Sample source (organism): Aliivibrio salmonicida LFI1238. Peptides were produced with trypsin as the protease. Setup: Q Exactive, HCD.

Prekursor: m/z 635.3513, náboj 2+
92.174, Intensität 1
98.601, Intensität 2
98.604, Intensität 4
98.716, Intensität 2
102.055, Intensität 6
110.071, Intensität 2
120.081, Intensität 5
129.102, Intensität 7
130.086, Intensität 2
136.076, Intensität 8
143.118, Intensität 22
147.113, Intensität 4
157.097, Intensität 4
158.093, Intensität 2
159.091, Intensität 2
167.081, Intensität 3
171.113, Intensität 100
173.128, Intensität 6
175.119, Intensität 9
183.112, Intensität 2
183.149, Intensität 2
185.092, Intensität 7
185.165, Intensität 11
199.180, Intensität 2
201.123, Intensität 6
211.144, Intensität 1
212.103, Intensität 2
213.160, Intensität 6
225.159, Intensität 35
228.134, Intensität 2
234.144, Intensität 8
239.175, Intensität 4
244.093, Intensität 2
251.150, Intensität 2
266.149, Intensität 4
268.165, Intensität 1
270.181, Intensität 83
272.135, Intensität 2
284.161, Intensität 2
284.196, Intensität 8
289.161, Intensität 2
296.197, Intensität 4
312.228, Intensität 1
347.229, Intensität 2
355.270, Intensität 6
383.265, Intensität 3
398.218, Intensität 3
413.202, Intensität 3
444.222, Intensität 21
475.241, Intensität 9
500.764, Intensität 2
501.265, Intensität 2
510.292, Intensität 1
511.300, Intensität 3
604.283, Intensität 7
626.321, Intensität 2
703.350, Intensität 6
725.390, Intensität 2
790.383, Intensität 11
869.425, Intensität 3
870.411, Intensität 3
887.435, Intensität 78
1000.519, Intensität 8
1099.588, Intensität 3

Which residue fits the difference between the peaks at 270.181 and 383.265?
Measured gap 113.084 versus residue mass 113.084: a match to leucine or isoleucine (L/I).

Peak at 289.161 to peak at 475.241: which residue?
Subtraction gives 186.080, which matches the residue mass of tryptophan (W) (186.079).

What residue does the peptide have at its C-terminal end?
Arginine, i.e. R.

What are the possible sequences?
  VAVLPSVEWNR | almost certain, 99%

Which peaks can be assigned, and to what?
| m/z | ion |
|---|---|
| 175.119 | y1 +R |
| 289.161 | y2 +N |
| 475.241 | y3 +W |
| 604.283 | y4 +E |
| 703.350 | y5 +V |
| 790.383 | y6 +S |
| 887.435 | y7 +P |
| 444.222 | y7(2+) |
| 1000.519 | y8 +L |
| 500.764 | y8(2+) |
| 1099.588 | y9 +V |
| 171.113 | b2 +VA |
| 270.181 | b3 +V |
| 383.265 | b4 +L |
| 158.093 | y1-NH3 |
| 272.135 | y2-NH3 |
| 869.425 | y7-H2O |
| 870.411 | y7-NH3 |
| 143.118 | a2 |
| 355.270 | a4 |
| 157.097 | PS-CO internal |
| 167.081 | PS-H2O internal |
| 183.149 | LP-CO internal |
| 185.092 | PS internal |
| 185.165 | VL-CO internal |
| 211.144 | LP internal |
| 213.160 | VL internal |
| 266.149 | PSV-H2O internal |
| 284.161 | PSV internal |
| 284.196 | AVL internal |
| 413.202 | PSVE internal |
| 102.055 | Imm-E |
| 159.091 | Imm-W |
| 501.265 | y8(2+)+i |

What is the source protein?
oligopeptidase A (prlC, B6EP81), residues 584 to 594.

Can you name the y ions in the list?
y1, y2, y3, y4, y5, y6, y7, y8 and y9.

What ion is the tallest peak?
For m/z 171.113, the assignment is b2: the first 2 residues (VA), charge 1+.